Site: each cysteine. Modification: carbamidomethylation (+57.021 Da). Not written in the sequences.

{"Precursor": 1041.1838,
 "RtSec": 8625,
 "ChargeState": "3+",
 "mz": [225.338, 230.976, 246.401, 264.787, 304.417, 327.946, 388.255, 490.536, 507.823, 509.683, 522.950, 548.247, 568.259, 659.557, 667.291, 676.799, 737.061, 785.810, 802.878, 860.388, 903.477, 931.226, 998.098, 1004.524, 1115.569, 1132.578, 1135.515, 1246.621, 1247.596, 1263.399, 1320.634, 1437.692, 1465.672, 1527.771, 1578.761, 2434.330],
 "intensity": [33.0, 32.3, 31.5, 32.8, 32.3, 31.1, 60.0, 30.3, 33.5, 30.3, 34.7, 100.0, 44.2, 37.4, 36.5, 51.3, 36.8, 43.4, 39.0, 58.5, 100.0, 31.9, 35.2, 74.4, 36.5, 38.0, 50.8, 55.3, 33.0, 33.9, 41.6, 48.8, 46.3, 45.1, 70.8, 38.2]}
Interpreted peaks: 388.255 is y4; 548.247 is b4; 568.259 is b9(2+); 667.291 is b11-18(2+); 860.388 is b7; 903.477 is y9; 1004.524 is y10; 1132.578 is y11; 1135.515 is b9; 1246.621 is y12; 1527.771 is y15-17
First choice: ERFDPSQFQESIIQGLNQTGTDLEAVAK (prob. 90%)
Modified residues: none | Monoisotopic mass: 3120.5364 Da | Cleavages seen: 8 of 27 | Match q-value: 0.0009 | Protein's organism: Sparus aurata | Neutral mass: 3120.530 Da | Order not fixed by the main ion series: E1-D4, P5-Q7, F8-Q9, E10-L16, G20-E24, A25-K28

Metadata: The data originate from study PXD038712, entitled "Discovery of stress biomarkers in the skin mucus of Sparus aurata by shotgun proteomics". The sample under study is from Sparus aurata. Recorded for this sample: material: skin mucus; treatment: hypoxia. Proteolytic enzyme: trypsin. Spectrometer: Q Exactive.